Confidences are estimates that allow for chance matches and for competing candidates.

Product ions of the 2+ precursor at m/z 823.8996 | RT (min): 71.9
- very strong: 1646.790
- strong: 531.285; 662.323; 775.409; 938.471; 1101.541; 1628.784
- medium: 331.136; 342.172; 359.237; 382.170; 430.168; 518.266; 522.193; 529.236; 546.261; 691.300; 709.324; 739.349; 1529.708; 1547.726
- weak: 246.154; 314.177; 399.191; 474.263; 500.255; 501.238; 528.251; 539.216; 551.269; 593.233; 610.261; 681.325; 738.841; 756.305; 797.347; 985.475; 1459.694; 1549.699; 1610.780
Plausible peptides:
  VAGNGFYYLMGDIAR (confidence 99%)
Chemical formula: C75H111N19O21S
Residues whose order the peaks leave open: G3-N4, A14-R15
Fragment annotation:
y2: 246.15
a4: 314.18
b4: 342.17
y3: 359.24
b5-NH3: 382.17
b5: 399.19
y4: 474.26
a6: 518.27
b6-H2O: 528.25
b6-NH3: 529.24
y5: 531.29
b6: 546.26
y9++: 551.27
y6: 662.32
a7: 681.33
b7: 709.32
y13++: 738.84
y7: 775.41
y8: 938.47
b9: 985.48
y9: 1101.54
y14-H2O: 1529.71
y14: 1547.73
p: 1646.79

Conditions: Proteins were cut into peptides with trypsin.